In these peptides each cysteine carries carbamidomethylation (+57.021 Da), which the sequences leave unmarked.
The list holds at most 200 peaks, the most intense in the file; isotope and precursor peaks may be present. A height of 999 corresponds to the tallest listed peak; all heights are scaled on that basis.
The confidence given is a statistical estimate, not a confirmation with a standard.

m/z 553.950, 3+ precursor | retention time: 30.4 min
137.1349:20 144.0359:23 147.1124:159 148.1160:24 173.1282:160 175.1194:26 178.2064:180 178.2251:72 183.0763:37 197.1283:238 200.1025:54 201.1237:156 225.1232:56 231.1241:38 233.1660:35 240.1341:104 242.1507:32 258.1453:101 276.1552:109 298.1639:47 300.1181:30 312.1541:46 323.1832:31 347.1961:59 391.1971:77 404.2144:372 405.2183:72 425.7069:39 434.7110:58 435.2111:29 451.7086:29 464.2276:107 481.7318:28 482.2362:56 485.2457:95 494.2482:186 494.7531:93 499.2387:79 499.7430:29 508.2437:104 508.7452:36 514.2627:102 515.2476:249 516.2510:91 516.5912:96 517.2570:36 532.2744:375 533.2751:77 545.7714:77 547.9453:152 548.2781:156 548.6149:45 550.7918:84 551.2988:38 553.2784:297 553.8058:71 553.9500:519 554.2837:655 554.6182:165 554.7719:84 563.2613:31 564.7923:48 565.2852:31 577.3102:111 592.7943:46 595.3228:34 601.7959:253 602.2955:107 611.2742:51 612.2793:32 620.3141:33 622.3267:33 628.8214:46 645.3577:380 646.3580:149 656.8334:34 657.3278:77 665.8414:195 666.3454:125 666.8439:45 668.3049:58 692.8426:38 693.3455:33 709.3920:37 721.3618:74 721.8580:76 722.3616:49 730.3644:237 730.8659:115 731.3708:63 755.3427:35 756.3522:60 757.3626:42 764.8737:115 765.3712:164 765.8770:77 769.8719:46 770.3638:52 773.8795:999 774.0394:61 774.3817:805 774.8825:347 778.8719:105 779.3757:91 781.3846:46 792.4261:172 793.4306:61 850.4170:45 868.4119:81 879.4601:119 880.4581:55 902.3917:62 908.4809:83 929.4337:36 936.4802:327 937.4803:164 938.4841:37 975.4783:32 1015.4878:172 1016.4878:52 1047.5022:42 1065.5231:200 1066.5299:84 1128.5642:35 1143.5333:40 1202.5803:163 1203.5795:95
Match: LSEKHEGSFLQGAEK [high, 99%]
Chemical formula: C72H114N20O25
Calculated mass: 1658.8264 Da
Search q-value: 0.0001
Measured neutral mass: 1658.828 Da
Peak assignments: 147.1124 (y1); 148.1160 (y1+i); 173.1282 (a2); 201.1237 (b2); 242.1507 (int. LQ); 258.1453 (y2-H2O); 276.1552 (y2); 298.1639 (b5^2); 312.1541 (b3-H2O); 323.1832 (y6^2); 347.1961 (y3); 391.1971 (b7^2); 404.2144 (y4); 405.2183 (y4+i); 425.7069 (b8-H2O^2); 434.7110 (b8^2); 435.2111 (b8^2+i); 482.2362 (int. SEKH); 499.2387 (b9-H2O^2); 499.7430 (b9-H2O^2+i); 508.2437 (b9^2); 508.7452 (b9^2+i); 514.2627 (y5-H2O); 515.2476 (y5-NH3); 516.2510 (y5-NH3+i); 517.2570 (y5-NH3+2i); 532.2744 (y5); 533.2751 (y5+i); 547.9453 (parent-H2O^3); 548.2781 (parent-H2O^3+i); 548.6149 (parent-H2O^3+2i); 553.9500 (parent^3); 554.2837 (parent^3+i); 554.6182 (parent^3+2i); 564.7923 (b10^2); 577.3102 (b5-H2O); 592.7943 (y11-H2O^2); 595.3228 (b5); 601.7959 (y11^2); 602.2955 (y11^2+i); 628.8214 (b11^2); 645.3577 (y6); 646.3580 (y6+i); 656.8334 (y12-H2O^2); 657.3278 (b12^2); 665.8414 (y12^2); 666.3454 (y12^2+i); 666.8439 (y12^2+2i); 692.8426 (b13^2); 693.3455 (b13^2+i); 721.3618 (y13-H2O^2); 721.8580 (y13-NH3^2); 722.3616 (y13-NH3^2+i); 730.3644 (y13^2); 730.8659 (y13^2+i); 731.3708 (y13^2+2i); 764.8737 (y14-H2O^2); 765.3712 (y14-NH3^2); 765.8770 (y14-NH3^2+i); 773.8795 (y14^2); 774.3817 (y14^2+i); 774.8825 (y14^2+2i); 781.3846 (b7); 792.4261 (y7); 793.4306 (y7+i); 850.4170 (b8-H2O); 868.4119 (b8); 879.4601 (y8); 880.4581 (y8+i); 936.4802 (y9); 937.4803 (y9+i); 938.4841 (y9+2i); 1015.4878 (b9); 1016.4878 (b9+i); 1047.5022 (y10-H2O); 1065.5231 (y10); 1066.5299 (y10+i); 1128.5642 (b10); 1202.5803 (y11); 1203.5795 (y11+i)

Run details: Sample from Macaca mulatta. Sample details: material: depleted plasma; health: cortical injury of primary motor cortex; time: 14 days after injury (before second infusion). For digestion, trypsin was used. The instrument was Orbitrap Fusion Lumos, and the fragmentation method was HCD.